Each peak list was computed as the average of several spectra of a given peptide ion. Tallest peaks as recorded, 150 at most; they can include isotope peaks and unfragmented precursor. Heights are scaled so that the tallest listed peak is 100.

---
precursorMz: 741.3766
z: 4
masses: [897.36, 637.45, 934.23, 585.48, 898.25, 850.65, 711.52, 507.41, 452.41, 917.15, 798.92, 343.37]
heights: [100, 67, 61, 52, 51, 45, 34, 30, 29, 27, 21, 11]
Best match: [iTRAQ8plex]-VMAM[Oxidation]ESEADALTQIGTDELEGK[iTRAQ8plex]
Est. probability: 0.30
Could also be: [iTRAQ8plex]-VM[Oxidation]AMESEADALTQIGTDELEGK[iTRAQ8plex] - 0.30
Peak identities for the first candidate: y3 (637.45) | y14++ (897.36) | b8++ (585.48) | b15++ (934.23) | a2 (507.41)

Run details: Origin (species): Arabidopsis thaliana. Fragmented using CID. Expect fragment mass errors of up to 0.5 m/z.